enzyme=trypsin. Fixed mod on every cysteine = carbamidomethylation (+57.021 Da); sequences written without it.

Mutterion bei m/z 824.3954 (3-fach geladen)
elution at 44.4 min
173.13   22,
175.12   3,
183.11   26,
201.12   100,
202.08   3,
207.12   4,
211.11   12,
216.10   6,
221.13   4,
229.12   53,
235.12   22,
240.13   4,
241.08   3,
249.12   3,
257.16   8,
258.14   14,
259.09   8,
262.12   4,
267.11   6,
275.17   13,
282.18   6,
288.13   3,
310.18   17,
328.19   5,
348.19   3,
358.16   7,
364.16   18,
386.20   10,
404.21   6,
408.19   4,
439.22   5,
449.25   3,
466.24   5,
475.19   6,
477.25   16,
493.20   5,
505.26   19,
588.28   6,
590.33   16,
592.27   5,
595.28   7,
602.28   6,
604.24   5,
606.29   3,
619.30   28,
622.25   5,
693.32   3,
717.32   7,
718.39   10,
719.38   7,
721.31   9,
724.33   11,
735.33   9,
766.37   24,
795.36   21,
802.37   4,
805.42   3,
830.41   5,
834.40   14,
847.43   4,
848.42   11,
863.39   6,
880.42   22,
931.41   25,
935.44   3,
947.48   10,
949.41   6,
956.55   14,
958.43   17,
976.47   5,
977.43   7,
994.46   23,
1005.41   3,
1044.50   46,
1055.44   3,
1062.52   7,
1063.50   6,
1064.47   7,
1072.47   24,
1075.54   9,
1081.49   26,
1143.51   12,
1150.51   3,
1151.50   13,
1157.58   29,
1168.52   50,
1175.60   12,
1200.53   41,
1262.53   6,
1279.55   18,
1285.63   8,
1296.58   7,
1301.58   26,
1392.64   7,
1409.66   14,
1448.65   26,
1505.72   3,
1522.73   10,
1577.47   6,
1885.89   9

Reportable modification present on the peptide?
No, none to report.

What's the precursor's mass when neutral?
A neutral mass of 2470.164 Da follows from (m/z − 1.00728) × 3.

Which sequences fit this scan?
1) EVVEEPHELLQSSNNFNTEQK [0.99]

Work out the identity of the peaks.
ion	m/z
a2	201.12
int. SN	202.08
int. PH-CO	207.12
b2-H2O	211.11
int. QS	216.10
b2	229.12
int. PH	235.12
int. EE-H2O	241.08
y2-H2O	257.16
y2-NH3	258.14
int. EE	259.09
int. NF	262.12
int. HE	267.11
y2	275.17
b3-H2O	310.18
b3	328.19
int. VEE	358.16
int. EPH	364.16
y3-H2O	386.20
y3	404.21
b4-H2O	439.22
int. PHEL	477.25
int. EEPH	493.20
y4	505.26
int. PHELL	590.33
y5-NH3	602.28
y5	619.30
int. PHELLQ	718.39
y6	766.37
b7-H2O	802.37
y7-NH3	863.39
y7	880.42
b8-H2O	931.41
y8-NH3	977.43
y8	994.46
b9-H2O	1044.50
b9	1062.52
y18-H2O^2	1063.50
y9-NH3	1064.47
y9	1081.49
y10-H2O	1150.51
y10-NH3	1151.50
b10-H2O	1157.58
y10	1168.52
b10	1175.60
y11-NH3	1279.55
b11-H2O	1285.63
y11	1296.58
y12-NH3	1392.64
y12	1409.66
y13-NH3	1505.72
y16	1885.89
Likely also present: TVFTGANYAEEYQR, 2+, precursor 824.88. Ions: y1 175.12, b3 348.19, y3 466.24, y4 595.28, y5 724.33, y6 795.36, y7 958.43, y8 1072.47, y9 1143.51, y10 1200.53, y11 1301.58, y12 1448.65